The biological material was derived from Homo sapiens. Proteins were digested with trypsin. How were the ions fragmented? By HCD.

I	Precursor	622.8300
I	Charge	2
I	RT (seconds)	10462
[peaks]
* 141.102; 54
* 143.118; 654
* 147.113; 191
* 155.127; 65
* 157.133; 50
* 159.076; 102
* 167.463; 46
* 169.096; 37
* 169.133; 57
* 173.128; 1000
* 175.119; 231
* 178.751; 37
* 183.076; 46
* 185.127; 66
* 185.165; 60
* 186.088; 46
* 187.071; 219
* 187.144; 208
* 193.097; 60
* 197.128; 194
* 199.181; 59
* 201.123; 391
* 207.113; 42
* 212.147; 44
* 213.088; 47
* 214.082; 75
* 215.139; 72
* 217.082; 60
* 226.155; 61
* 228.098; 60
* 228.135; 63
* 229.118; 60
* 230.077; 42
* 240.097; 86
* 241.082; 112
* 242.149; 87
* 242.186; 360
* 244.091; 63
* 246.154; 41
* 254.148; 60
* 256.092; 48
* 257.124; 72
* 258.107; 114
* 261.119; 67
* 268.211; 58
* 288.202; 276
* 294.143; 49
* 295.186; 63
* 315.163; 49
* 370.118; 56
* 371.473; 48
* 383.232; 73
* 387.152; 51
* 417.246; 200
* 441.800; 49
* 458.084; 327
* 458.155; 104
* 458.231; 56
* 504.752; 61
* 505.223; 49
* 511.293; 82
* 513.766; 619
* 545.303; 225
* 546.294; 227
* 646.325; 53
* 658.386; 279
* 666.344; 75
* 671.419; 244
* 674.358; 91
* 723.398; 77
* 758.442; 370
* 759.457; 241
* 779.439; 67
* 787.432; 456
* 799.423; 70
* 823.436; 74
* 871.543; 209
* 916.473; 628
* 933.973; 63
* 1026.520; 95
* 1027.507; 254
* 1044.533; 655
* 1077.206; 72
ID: SIQEELQQ(deam)LR
Estimated probability: 95%
Modifications: deamidation on Q8; Monoisotopic mass: 1243.6408 Da; Bond coverage: 8 of 9; Observed mass: 1243.645 Da
Fragment assignments: y1 = 175.119 | y2 = 288.202 | y3 = 417.246 | y4 = 545.303 | y5 = 658.386 | y6 = 787.432 | y7 = 916.473 | y8 = 1044.533 | b2 = 201.123 | b4 = 458.231 | y8-18 = 1026.520 | y8-17 = 1027.507 | y8-18^2 = 513.766 | a2 = 173.128 | QE-18 internal = 240.097 | IQ internal = 242.149 | QE internal = 258.107 | QEE internal = 387.152